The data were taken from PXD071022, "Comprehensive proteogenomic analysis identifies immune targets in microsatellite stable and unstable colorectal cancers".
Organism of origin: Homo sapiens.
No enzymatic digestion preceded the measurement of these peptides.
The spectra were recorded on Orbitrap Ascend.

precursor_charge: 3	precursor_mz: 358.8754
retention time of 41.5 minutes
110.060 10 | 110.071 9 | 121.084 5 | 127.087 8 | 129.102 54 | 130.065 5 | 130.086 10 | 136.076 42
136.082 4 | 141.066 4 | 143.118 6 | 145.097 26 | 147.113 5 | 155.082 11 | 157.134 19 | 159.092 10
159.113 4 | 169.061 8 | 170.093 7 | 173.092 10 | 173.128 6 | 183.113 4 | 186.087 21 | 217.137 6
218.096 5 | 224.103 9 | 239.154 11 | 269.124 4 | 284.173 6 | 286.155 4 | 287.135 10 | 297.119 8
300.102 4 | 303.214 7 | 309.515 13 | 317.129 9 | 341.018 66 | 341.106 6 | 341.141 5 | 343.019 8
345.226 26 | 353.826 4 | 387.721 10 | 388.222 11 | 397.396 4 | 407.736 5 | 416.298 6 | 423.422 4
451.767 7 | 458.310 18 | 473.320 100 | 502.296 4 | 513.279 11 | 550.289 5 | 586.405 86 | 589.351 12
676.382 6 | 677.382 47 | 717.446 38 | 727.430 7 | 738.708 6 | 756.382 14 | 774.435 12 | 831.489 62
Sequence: ATANMLGIRK - 99%
Mods: none
Formula: C45H83N15O13S
Calculated mass: 1073.6015 Da
Error: +2.6 ppm
Intensity explained: 47%
Cleavages seen: 9 of 9
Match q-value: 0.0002
Source protein: Large ribosomal subunit protein uL16m (MRPL16, Q9NX20)
Protein positions: 219-228
Taxon: Homo sapiens
Neutral mass: 1073.604 Da
Order taken from the database: none
Fragment ions:
147.113	y1+
303.214	y2+
416.298	y3+
473.320	y4+
586.405	y5+
717.446	y6+
831.489	y7+
451.767	y8++
502.296	y9++
173.092	b2+
129.102	y1-H2O+
130.086	y1-NH3+
407.736	y7-NH3++
155.082	b2-H2O+
145.097	a2+
269.124	int(TAN-H2O)
287.135	int(TAN)
317.129	int(ANM)